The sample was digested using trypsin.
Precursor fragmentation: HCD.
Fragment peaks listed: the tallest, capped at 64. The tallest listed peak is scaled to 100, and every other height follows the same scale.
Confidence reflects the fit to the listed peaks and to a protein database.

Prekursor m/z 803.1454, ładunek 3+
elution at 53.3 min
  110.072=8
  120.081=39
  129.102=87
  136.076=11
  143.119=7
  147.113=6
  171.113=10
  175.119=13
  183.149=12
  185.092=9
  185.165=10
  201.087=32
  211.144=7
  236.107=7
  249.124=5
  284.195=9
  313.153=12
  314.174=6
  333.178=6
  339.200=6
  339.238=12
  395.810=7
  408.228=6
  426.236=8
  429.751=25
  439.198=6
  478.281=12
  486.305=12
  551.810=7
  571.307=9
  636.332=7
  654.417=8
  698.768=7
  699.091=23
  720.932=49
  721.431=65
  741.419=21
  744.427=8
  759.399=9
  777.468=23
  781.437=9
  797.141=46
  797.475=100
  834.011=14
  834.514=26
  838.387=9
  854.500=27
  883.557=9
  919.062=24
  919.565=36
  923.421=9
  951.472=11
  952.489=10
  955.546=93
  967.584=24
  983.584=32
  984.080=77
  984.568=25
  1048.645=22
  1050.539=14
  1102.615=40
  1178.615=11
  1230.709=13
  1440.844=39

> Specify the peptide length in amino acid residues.
21 residues in total.

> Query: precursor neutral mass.
The calculation (m/z − 1.00728) × 3 returns 2406.414 Da.

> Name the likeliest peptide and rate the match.
EALKEAVILPIKFPHLFTGKR (99%)

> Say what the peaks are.
y1 +R (175.119), y6 (721.431), y7 2+ +H (429.751), y8 +P (955.546), y8 2+ (478.281), y9 +F (1102.615), y9 2+ (551.810), y10 +K (1230.709), y12 +PI (1440.844), y12 2+ (720.932), y13 2+ +L (777.468), y14 2+ +I (834.011), y16 2+ +AV (919.062), y17 2+ +E (983.584), b2 +EA (201.087), b3 +L (314.174), b5 +KE (571.307), b7 +AV (741.419), b8 +I (854.500), b9 +L (967.584), prec-H2O 3+ (797.141), prec-NH3 3+ (797.475), internal AV-CO (143.119), internal AV (171.113), internal LP-CO (183.149), internal LP (211.144), internal FT (249.124), internal AVI (284.195), internal PIK (339.238), internal PIKF (486.305), H immonium (110.072), F immonium (120.081), y14 2+ isotope (834.514), y16 2+ isotope (919.565)

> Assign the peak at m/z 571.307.
The peak at m/z 571.307 comes from b5, that is, the first 5 residues (EALKE), charge 1+.

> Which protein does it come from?
Vacuolar protein sorting-associated protein 4A (VPS4A, Q9UN37), residues 137 to 157; the same sequence is also encoded elsewhere (other genes: 1).

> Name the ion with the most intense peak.
The peak at m/z 797.475 is assigned to prec-NH3 3+, which represents the whole peptide after loss of ammonia.

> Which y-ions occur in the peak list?
y1, y6, y7, y8, y9, y10, y12, y13, y14, y16 and y17.